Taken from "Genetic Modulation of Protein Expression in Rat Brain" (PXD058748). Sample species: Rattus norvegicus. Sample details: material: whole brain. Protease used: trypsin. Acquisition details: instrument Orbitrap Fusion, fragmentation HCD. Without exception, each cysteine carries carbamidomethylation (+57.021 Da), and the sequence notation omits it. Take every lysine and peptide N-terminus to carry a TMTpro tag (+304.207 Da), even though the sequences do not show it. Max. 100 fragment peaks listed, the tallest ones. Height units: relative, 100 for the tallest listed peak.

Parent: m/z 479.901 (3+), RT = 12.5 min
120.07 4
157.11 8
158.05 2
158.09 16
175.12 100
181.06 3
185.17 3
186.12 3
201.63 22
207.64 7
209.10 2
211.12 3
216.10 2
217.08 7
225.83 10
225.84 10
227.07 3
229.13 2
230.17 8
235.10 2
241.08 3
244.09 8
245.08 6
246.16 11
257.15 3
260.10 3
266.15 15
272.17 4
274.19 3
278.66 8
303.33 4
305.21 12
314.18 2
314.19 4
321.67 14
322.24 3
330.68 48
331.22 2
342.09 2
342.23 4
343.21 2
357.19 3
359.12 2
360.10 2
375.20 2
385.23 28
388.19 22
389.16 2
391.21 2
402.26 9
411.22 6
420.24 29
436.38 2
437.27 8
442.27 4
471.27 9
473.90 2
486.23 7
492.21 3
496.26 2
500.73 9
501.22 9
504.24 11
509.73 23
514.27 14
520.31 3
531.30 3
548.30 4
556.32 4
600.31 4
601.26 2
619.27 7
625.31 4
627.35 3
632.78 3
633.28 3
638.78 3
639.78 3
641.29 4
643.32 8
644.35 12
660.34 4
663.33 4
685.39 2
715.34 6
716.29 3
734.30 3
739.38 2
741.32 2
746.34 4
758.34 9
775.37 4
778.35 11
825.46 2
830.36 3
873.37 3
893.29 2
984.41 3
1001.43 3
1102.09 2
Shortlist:
1. DQDDEEARR: very high
Explained intensity: 67%
Bond coverage: 8 of 8
Precursor neutral mass: 1436.681 Da
Matched peaks: y1 (175.12) | y5(2+) (330.68) | b1 (420.24) | y3-NH3 (385.23) | y8(2+) (509.73) | y3(2+) (201.63) | y6(2+) (388.19) | y1-NH3 (158.09) | y4(2+) (266.15) | y5-H2O(2+) (321.67) | y4-NH3 (514.27) | whole tag (305.21) | b4 (778.35) | y3 (402.26) | y6-NH3 (758.34) | y8-NH3(2+) (501.22) | y8-H2O(2+) (500.73) | y5-NH3 (643.32) | int. QD (244.09) | y1-H2O (157.11) | int. DE-CO (217.08) | int. EEAR (486.23) | int. DE (245.08) | b3 (663.33) | y6 (775.37) | y5 (660.34) | b2 (548.30) | y2-NH3 (314.19) | y4 (531.30) | int. EAR (357.19) | y4-H2O(2+) (257.15) | y7-NH3 (873.37) | a2 (520.31) | y8-NH3 (1001.43) | int. DE-H2O (227.07) | int. DDE-H2O (342.09) | int. QDD (359.12) | p-H2O(3+) (473.90) | int. QD-CO (216.10) | y2 (331.22) | int. DDE (360.10)